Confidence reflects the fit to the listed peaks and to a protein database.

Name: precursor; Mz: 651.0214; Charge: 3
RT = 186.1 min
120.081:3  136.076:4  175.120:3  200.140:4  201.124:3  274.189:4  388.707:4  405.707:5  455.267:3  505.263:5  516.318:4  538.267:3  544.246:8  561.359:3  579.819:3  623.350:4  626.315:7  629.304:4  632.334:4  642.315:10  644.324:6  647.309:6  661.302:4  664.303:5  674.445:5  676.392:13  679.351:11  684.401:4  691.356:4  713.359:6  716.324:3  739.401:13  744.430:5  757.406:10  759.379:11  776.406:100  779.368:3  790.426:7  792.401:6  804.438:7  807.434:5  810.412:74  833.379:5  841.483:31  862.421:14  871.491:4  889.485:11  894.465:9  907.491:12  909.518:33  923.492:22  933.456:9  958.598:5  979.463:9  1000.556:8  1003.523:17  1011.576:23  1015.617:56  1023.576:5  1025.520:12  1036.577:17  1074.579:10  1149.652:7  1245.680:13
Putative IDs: {"SAPTSSLASLLLPAHASEAK": "90%"}
Bond coverage: 8 of 19
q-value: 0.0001
Precursor neutral mass: 1950.042 Da
Order taken from the database: S1-L7, A8-S9, A16-K20
Ion assignments:
* 200.140 = y2-H2O
* 201.124 = y2-NH3
* 405.707 = y8++
* 505.263 = y5
* 626.315 = b7-H2O
* 642.315 = y6
* 644.324 = b7
* 713.359 = y7
* 792.401 = y8-H2O
* 810.412 = y8
* 923.492 = y9
* 1036.577 = y10
* 1149.652 = y11
Likely co-fragmented peptide: NLEGYVGFANLPNQVYR, charge 3, m/z 652.00; its peaks: y1 175.120, y5 679.351, y6 776.406, y7 889.485, y8 1003.523

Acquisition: The study's record names Homo sapiens and Toxoplasma gondii RH. The sample: strain: RH AP2XII-1 mAID / AP2XI-2 mAID; material: infected human foreskin fibroblast cells; genotype: AP2XII-1 and AP2XI-2 conditional double knockdown (auxin-inducible degron); treatment: indole-3-acetic acid (AP2 depletion); time: 48 h; medium: DMEM with 10% fetal bovine serum. Protease for the digest: trypsin. What were the spectra measured on? Q Exactive HF.